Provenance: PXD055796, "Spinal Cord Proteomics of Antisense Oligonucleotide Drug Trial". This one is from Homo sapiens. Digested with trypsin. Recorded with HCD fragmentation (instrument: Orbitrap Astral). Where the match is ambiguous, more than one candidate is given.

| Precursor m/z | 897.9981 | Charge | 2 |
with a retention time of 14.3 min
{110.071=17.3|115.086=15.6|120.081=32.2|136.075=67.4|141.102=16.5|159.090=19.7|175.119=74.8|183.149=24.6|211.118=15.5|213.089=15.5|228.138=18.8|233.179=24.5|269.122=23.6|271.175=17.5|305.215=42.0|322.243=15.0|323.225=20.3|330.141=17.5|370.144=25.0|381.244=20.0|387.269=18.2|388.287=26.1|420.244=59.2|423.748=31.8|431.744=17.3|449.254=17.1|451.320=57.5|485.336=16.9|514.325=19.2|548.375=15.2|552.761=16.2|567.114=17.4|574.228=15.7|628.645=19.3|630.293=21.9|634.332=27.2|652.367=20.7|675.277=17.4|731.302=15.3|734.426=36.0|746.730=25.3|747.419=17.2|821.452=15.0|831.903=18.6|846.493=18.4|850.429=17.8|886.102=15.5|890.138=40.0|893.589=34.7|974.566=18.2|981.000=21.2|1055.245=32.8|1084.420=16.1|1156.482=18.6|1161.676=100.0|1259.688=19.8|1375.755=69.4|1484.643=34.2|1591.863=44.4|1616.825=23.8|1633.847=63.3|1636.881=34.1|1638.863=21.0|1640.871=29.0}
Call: [TMTpro]-DVDLVQSAFEVLR (99%)
PTMs: a TMTpro tag on the N-terminus | Chemical formula: C74[13C]7H132N18[15N]2O25 | Calculated monoisotopic mass: 1793.9848 Da | Precursor error: -1.8 ppm | Matched intensity: 32% | Species: Homo sapiens
Assigned peaks:
m/z 120.081: imm F
m/z 175.119: y1
m/z 271.175: y2-NH3
m/z 305.215: cleaved tag
m/z 387.269: y3
m/z 420.244: b1
m/z 634.332: b3
m/z 734.426: y6
m/z 747.419: b4
m/z 821.452: y7
m/z 846.493: b5
m/z 974.566: b6
m/z 1161.676: y10
m/z 1259.688: y11-NH3
m/z 1375.755: y12